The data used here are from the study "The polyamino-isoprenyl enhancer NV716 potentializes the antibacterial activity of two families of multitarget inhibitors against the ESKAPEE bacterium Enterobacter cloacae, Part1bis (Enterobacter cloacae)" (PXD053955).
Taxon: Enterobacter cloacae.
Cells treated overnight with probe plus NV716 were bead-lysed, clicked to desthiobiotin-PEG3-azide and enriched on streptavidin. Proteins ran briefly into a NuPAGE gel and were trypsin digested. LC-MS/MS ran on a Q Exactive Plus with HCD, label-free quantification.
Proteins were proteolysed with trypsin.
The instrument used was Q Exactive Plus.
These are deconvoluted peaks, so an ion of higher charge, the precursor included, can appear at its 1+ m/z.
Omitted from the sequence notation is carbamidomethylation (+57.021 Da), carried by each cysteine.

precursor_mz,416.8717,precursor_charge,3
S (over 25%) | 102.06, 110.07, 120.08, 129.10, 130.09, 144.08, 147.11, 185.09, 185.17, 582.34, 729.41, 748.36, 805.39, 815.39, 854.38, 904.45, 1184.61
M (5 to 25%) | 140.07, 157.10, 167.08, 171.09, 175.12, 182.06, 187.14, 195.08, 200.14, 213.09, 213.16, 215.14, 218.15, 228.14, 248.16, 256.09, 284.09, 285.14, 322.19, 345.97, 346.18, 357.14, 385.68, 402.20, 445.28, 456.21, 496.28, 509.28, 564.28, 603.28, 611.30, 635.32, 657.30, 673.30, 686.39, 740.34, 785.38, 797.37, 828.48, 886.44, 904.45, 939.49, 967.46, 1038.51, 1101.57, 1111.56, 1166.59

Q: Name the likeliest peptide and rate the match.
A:
1. M[Oxidation]GSEVFHNLAK | high, 99%

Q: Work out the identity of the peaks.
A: 102.06 is imm(E), 110.07 is imm(H), 120.08 is imm(F), 129.10 is y1-H2O, 130.09 is y1-NH3, 147.11 is y1, 200.14 is y2-H2O, 218.15 is y2, 357.14 is b4-CH4SO, 445.28 is y4, 456.21 is b5-CH4SO, 582.34 is y5, 603.28 is b6-CH4SO, 729.41 is y6, 740.34 is b7-CH4SO, 828.48 is y7, 854.38 is b8-CH4SO, 967.46 is b9-CH4SO, 1038.51 is b10-CH4SO, 1101.57 is y10

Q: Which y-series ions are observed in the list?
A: y1, y2, y4, y5, y6, y7 and y10.

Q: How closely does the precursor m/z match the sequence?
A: Calculated m/z 416.8729 implies an error of -2.9 ppm.